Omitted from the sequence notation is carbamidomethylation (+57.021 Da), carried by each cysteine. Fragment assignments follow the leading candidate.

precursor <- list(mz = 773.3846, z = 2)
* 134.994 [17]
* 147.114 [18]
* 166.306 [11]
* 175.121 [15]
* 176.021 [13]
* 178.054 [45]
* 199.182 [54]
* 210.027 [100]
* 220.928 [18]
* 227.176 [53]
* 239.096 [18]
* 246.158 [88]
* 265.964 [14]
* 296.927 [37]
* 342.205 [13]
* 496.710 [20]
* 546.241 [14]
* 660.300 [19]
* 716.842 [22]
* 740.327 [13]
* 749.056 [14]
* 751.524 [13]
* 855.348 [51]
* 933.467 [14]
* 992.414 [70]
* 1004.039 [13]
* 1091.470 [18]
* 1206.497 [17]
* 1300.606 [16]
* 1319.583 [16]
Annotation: 175.12 = y(1); 246.16 = y(2); 740.33 = y(6); 855.35 = y(7); 992.41 = y(8); 496.71 = y(8)^2; 1091.47 = y(9); 546.24 = y(9)^2; 1206.50 = y(10); 1319.58 = y(11); 660.30 = y(11)^2; 716.84 = y(12)^2; 227.18 = b(2); 1300.61 = b(11); 199.18 = a(2); 342.21 = int LLD
Call: ILLDVHDSYEDAR (confidence 99%)
Formula: C67H104N18O24 | Theoretical neutral mass: 1544.7471 Da | Precursor error: +4.9 ppm | Share of listed intensity explained: 59% | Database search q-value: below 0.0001 | Measured neutral mass: 1544.755 Da

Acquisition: Protease used: trypsin. The instrument in this experiment was Q Exactive.